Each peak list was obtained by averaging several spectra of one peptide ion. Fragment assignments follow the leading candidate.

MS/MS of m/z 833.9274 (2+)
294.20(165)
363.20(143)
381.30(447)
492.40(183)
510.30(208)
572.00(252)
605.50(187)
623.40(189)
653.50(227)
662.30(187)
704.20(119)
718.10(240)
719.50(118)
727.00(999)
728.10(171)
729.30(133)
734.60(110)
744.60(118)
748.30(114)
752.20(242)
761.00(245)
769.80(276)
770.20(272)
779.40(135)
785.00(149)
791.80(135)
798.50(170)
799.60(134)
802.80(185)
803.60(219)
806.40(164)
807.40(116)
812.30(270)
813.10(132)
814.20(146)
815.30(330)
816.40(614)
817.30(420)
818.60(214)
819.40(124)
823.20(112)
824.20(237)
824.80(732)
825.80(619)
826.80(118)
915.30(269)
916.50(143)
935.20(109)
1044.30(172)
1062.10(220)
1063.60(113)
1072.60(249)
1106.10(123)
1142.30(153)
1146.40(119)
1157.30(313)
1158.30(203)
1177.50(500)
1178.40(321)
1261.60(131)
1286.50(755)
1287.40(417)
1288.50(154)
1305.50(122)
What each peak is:
m/z 381.30: y3
m/z 510.30: y4
m/z 623.40: y5
m/z 727.00: y11^2+
m/z 752.20: y6 or b6
m/z 824.80: parent-H2O^2+
m/z 915.30: y7 or b7
m/z 1044.30: b8
m/z 1157.30: b9
m/z 1158.30: b9 isotope
m/z 1177.50: y9
m/z 1178.40: y9 isotope
m/z 1286.50: b10
m/z 1287.40: b10 isotope
m/z 1305.50: y10
Proposed sequence: TIFKDFYELEPHK
How sure: 99%
Also possible: none found
Mods: none
Molecular formula: C80H115N17O22
Calculated monoisotopic mass: 1665.8403 Da
Backbone bonds with an ion: 6 of 12
Protein match: Glycogen phosphorylase, muscle form (Pygm, P09812)
Position in protein: 467-479

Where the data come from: Sample organism: Rattus norvegicus. How were the ions fragmented? By CID. Fragment m/z values are accurate only to about 0.5.